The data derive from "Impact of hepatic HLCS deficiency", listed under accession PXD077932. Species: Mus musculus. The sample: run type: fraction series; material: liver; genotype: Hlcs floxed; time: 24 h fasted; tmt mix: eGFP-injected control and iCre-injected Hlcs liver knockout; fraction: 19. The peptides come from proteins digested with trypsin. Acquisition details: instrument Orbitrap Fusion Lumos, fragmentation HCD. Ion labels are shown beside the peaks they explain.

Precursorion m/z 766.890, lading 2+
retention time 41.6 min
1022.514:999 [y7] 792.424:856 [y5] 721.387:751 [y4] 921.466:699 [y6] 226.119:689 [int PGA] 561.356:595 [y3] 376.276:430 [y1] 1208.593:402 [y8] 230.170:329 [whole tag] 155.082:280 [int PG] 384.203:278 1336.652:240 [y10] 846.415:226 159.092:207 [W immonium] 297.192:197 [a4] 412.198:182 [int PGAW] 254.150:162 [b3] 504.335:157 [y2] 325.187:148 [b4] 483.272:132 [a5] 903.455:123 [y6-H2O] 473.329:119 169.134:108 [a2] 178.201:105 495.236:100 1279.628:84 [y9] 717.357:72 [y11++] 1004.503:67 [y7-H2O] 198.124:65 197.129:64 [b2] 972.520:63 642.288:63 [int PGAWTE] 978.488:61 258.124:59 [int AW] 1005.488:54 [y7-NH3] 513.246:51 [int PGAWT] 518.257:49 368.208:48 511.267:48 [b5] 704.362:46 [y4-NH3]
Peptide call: VPGAWTEAC[Carbamidomethyl]GQK[TMT6plex]
Reliability: almost certain, 99%
PTMs: carbamidomethylation on C9 and a TMT 6/10/11-plex tag on K12; Molecular formula: C64[13C]4H106N17[15N]O20S; Monoisotopic mass: 1531.7656 Da; Explained intensity: 88%; Cleavages seen: 11 of 11; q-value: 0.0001; From protein: Cytosolic 10-formyltetrahydrofolate dehydrogenase (Aldh1l1, Q8R0Y6)